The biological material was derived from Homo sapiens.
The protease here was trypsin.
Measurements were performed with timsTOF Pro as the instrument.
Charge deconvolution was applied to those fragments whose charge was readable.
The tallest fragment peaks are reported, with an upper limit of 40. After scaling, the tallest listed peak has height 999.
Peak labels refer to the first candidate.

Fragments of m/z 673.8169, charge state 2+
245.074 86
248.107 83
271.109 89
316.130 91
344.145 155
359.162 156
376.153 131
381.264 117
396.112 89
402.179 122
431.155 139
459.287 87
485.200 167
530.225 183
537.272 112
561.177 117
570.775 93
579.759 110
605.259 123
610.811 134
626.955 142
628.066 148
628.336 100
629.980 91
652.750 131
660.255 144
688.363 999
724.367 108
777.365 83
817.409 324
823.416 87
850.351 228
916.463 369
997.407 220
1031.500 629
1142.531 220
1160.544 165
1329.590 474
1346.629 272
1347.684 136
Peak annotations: y6 at 688.363, y7 +E at 817.409, y9 +DV at 1031.500, y10 +E at 1160.544, b2 +WE at 316.130, b3 +D at 431.155, b4 +V at 530.225, y10-H2O at 1142.531, parent at 1346.629, EDV internal at 344.145
Sequences that fit:
* WEDVEPSSLER | high
Modifications: none; Bond coverage: 5 of 10; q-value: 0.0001; Protein match: Atrial natriuretic peptide receptor 1 (NPR1, P16066); Protein positions: 512-522; Protein's organism: Homo sapiens; Precursor neutral mass: 1345.619 Da; Stretches of unproven order: P6-R11